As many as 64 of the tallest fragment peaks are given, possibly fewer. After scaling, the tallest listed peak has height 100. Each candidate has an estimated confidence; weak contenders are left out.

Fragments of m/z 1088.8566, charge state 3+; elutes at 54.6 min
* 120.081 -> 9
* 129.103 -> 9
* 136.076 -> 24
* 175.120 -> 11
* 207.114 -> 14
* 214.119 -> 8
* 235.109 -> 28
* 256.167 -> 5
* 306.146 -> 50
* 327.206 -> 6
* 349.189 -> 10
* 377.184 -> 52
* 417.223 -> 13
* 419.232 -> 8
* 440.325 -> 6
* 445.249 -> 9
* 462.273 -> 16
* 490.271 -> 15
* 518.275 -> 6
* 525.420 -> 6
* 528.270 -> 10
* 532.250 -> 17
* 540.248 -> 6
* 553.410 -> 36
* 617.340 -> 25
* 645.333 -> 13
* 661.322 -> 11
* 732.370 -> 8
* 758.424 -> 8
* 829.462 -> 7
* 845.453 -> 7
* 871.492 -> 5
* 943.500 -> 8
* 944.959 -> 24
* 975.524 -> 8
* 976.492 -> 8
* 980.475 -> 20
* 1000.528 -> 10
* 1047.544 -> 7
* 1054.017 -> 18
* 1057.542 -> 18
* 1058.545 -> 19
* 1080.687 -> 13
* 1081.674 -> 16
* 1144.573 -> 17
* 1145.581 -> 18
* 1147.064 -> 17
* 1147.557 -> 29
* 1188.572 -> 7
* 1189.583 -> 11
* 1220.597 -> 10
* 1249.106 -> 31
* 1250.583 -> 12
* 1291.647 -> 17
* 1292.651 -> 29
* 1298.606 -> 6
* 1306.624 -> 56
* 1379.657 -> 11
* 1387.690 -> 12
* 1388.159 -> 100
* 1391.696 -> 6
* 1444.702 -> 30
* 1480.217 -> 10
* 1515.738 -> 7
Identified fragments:
- 175.120: y1
- 518.275: y4
- 617.340: y5
- 732.370: y6
- 845.453: y7
- 976.492: y8
- 1047.544: y9
- 1306.624: y11
- 944.959: y16^2+
- 980.475: y17^2+
- 1054.017: y18^2+
- 1147.064: y19^2+
- 1220.597: y20^2+
- 1249.106: y21^2+
- 1388.159: y23^2+
- 1444.702: y24^2+
- 1480.217: y25^2+
- 1515.738: y26^2+
- 235.109: b2
- 306.146: b3
- 377.184: b4
- 490.271: b5
- 1379.657: y23-17^2+
- 207.114: a2
- 349.189: a4
- 462.273: a5
- 214.119: internal AAA
- 256.167: internal AAI
- 327.206: internal AAAI
- 419.232: internal AAIY
- 120.081: imm(F)
- 136.076: imm(Y)
- 1147.557: y19^2+ M+1
Top candidate: YAAAIYN[+0.9840]GFWFAPEREAMQAMIDVSQQR
Est. probability: 0.95
Modifications: deamidation on N7
Elemental formula: C147H214N38O43S2
Calculated monoisotopic mass: 3263.5168 Da
Mass error: +9.5 ppm
Intensity explained: 64%
Bond coverage: 18 of 27
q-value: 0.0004
Source protein: Argininosuccinate synthase (argG, P61522)
Residues: 308-335
Organism: Nitratidesulfovibrio vulgaris
Neutral mass: 3263.548 Da
Stretches of unproven order: Y1-A2, Y6-N7, P13-A17, M18-Q19, S25-Q27

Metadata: The study's record names Nitratidesulfovibrio vulgaris str. Hildenborough and Methanococcus maripaludis S2. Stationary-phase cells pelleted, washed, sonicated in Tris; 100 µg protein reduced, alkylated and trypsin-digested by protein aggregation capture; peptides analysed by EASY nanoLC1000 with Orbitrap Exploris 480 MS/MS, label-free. Recorded for this sample: material: whole cells; medium: CCMA medium, anaerobic, 37 °C; time: stationary phase. For digestion, trypsin was used. Spectra from Orbitrap Exploris 480, fragmentation method HCD.